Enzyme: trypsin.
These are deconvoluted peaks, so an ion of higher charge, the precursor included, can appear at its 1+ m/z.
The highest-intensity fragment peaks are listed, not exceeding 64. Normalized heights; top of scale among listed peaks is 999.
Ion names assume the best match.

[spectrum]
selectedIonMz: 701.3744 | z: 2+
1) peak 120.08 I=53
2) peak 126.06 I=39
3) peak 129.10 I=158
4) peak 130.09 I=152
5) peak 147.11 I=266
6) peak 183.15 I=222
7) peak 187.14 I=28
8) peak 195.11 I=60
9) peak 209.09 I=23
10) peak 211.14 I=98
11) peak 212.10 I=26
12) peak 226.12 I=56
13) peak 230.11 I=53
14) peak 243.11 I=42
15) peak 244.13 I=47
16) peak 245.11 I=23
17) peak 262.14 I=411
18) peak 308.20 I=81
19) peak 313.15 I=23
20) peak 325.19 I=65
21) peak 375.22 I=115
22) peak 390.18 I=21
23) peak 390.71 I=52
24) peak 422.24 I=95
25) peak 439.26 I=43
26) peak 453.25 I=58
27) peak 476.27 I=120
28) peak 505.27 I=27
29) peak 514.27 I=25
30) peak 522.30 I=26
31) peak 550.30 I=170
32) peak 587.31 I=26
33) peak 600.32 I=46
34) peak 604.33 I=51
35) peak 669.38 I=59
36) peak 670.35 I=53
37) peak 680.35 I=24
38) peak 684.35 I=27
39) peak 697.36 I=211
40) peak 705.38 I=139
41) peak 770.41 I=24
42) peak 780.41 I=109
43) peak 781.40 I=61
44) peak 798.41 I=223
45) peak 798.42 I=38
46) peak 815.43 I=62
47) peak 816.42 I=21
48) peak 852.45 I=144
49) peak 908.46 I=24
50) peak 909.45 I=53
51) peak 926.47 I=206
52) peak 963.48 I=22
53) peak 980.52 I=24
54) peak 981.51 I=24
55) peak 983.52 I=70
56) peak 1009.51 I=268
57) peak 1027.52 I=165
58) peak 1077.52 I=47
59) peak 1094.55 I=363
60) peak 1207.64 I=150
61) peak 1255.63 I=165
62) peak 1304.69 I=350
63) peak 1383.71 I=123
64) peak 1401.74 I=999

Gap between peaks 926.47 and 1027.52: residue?
A difference of 101.05 is observed; it matches threonine (T), residue mass 101.05.

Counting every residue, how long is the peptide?
It contains 12 residues.

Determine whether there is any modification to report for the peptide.
Nope.

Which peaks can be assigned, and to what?
m/z 147.11: y(1) +K
m/z 262.14: y(2) +D
m/z 375.22: y(3) +L
m/z 476.27: y(4) +T
m/z 604.33: y(5) +Q
m/z 705.38: y(6) +T
m/z 852.45: y(7) +F
m/z 980.52: y(8) +Q
m/z 1094.55: y(9) +N
m/z 1207.64: y(10) +I
m/z 1304.69: y(11) +P
m/z 195.11: b(2) +PP
m/z 308.20: b(3) +I
m/z 422.24: b(4) +N
m/z 550.30: b(5) +Q
m/z 697.36: b(6) +F
m/z 798.41: b(7) +T
m/z 926.47: b(8) +Q
m/z 1027.52: b(9) +T
m/z 1255.63: b(11) +LD
m/z 129.10: y(1)-H2O
m/z 130.09: y(1)-NH3
m/z 244.13: y(2)-H2O
m/z 245.11: y(2)-NH3
m/z 587.31: y(5)-NH3
m/z 963.48: y(8)-NH3
m/z 1077.52: y(9)-NH3
m/z 780.41: b(7)-H2O
m/z 781.40: b(7)-NH3
m/z 908.46: b(8)-H2O
m/z 909.45: b(8)-NH3
m/z 1009.51: b(9)-H2O
m/z 522.30: a(5)
m/z 1401.74: parent
m/z 183.15: internal PI-CO
m/z 211.14: internal PI
m/z 212.10: internal TQ-H2O
m/z 230.11: internal TQ
m/z 243.11: internal NQ
m/z 325.19: internal PIN
m/z 390.18: internal NQF
m/z 453.25: internal PINQ
m/z 600.32: internal PINQF
m/z 120.08: immonium F

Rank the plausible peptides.
PPINQFTQTLDK (firm)

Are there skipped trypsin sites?
Zero.

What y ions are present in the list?
y1, y2, y3, y4, y5, y6, y7, y8, y9, y10 and y11.

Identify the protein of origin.
60S ribosomal protein L7a (LOC118262928, A0A2H1WFE5, Spodoptera frugiperda), residues 80 to 91 (shared; other genes: 1).

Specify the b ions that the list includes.
b2, b3, b4, b5, b6, b7, b8, b9 and b11.